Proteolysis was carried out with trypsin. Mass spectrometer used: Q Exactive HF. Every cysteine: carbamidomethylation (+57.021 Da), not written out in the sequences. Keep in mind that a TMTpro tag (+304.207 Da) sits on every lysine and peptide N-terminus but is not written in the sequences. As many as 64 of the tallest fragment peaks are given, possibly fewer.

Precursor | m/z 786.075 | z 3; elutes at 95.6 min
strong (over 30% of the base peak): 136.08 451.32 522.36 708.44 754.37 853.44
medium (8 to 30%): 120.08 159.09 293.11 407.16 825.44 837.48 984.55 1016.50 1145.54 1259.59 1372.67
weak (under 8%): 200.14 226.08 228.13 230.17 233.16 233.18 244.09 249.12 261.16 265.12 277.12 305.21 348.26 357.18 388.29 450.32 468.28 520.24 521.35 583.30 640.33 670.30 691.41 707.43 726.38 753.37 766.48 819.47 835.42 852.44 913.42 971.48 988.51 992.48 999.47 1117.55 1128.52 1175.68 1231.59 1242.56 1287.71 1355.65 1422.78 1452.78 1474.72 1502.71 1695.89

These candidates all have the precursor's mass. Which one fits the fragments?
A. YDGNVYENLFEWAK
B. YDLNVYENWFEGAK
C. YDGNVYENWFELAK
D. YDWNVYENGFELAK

A
The b and y ion matches total 14 for A, 4 for B, 10 for C and 5 for D.

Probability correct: 0.99
Assigned peaks: y1 at 451.32; y2 at 522.36; y3 at 708.44; y4 at 837.48; y5 at 984.55; b1 at 468.28; b2 at 583.30; b3 at 640.33; b4 at 754.37; b5 at 853.44; b6 at 1016.50; b7 at 1145.54; b8 at 1259.59; b9 at 1372.67; y3-NH3 at 691.41; y4-H2O at 819.47; b5-H2O at 835.42; b6-NH3 at 999.47; b7-NH3 at 1128.52; b8-NH3 at 1242.56; b9-NH3 at 1355.65; b10-NH3 at 1502.71; a4 at 726.38; a5 at 825.44; a6 at 988.51; a7 at 1117.55; a8 at 1231.59; internal NL-CO at 200.14; internal EN-H2O at 226.08; internal NL at 228.13; internal LF-CO at 233.16; internal EN at 244.09; internal FE-CO at 249.12; internal LF at 261.16; internal YE-CO at 265.12; internal FE at 277.12; internal YE at 293.11; internal ENL at 357.18; internal YEN at 407.16; internal YENL at 520.24; imm F at 120.08; imm Y at 136.08; imm W at 159.09; cleaved tag at 305.21